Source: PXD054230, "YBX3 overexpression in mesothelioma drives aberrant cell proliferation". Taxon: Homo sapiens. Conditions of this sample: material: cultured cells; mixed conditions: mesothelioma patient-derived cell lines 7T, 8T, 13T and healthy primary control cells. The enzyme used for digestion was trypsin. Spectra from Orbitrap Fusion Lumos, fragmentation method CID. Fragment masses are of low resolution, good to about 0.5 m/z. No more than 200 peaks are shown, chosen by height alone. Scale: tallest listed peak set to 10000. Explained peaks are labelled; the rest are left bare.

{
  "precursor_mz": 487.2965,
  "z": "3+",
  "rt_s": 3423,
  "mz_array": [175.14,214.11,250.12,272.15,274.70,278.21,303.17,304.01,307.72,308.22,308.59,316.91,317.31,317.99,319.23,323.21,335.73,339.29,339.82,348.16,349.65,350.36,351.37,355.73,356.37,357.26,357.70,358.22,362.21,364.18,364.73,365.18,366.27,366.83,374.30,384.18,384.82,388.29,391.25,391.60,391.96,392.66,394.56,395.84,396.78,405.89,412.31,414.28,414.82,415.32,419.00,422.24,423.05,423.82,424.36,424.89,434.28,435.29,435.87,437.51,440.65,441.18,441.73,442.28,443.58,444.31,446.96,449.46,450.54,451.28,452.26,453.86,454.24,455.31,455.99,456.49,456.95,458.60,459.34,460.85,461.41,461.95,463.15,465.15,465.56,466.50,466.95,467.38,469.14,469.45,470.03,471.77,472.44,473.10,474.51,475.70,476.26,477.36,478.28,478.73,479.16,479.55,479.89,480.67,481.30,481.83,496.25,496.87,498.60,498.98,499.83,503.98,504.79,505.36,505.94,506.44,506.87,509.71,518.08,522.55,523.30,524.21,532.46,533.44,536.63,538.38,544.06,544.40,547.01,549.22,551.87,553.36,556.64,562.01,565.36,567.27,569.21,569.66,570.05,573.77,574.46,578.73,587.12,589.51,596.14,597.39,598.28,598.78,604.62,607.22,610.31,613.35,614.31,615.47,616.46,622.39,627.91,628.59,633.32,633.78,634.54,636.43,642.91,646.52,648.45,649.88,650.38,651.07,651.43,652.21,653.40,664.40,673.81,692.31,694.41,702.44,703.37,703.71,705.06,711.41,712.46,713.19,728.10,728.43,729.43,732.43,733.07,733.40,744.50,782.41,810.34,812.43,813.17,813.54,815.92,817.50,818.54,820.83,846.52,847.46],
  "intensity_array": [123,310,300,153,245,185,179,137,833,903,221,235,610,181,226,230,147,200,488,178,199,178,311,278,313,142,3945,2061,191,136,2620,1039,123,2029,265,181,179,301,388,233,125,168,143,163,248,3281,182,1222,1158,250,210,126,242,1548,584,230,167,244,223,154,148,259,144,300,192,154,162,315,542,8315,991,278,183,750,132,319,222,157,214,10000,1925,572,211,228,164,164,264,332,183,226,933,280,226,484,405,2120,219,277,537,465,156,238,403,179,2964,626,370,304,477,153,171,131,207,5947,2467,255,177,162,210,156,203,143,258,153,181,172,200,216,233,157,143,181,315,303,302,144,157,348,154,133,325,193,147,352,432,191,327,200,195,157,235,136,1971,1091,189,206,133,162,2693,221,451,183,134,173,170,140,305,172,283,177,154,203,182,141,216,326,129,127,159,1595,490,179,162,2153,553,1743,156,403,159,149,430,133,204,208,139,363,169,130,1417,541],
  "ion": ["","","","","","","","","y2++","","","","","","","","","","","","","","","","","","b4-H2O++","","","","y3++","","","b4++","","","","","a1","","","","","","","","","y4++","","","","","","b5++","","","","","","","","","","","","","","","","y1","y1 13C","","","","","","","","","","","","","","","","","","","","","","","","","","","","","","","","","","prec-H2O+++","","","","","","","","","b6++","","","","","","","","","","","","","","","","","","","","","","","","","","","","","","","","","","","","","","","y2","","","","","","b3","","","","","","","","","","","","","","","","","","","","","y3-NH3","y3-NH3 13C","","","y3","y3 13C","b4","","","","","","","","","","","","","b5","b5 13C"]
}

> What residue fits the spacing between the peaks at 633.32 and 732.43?
Difference 99.11, in line with valine (V) (residue mass 99.07).

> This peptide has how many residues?
Residue count: 7.

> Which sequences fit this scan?
#1 [TMTpro]-NLTVNYK[TMTpro] (highly likely)

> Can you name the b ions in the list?
b3, b4, b5 and b6.